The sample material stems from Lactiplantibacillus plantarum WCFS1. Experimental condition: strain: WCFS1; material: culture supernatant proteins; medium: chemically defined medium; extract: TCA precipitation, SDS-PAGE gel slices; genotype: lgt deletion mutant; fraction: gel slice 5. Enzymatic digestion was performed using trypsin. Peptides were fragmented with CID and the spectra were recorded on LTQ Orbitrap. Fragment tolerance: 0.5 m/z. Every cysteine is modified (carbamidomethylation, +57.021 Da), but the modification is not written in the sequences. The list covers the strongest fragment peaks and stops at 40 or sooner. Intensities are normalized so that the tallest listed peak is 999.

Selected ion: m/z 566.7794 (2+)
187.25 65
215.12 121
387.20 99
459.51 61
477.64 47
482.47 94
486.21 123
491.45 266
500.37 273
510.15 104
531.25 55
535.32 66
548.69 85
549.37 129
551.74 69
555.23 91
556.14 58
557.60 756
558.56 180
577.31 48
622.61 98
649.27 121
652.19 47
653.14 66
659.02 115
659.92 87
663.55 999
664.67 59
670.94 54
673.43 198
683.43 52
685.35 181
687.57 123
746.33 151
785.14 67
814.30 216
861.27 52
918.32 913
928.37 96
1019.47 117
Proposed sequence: ITGDGKLENAD
Probability correct: 0.99
Chemical formula: C46H77N13O20
Share of listed intensity explained: 49%
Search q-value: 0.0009
Source protein: Extracellular protein, MORN repeat family (lp_0924, F9UMC3)
Species: Lactiplantibacillus plantarum
Residues whose order the peaks leave open: G5-L7
Identified fragments: y7 746.33; y8 861.27; y9 918.32; y10 1019.47; y10²⁺ 510.15; b2 215.12; b4 387.20; b7 685.35; b8 814.30; b9 928.37; b10²⁺ 500.37; b6-NH3 555.23; a2 187.25; parent-H2O²⁺ 557.60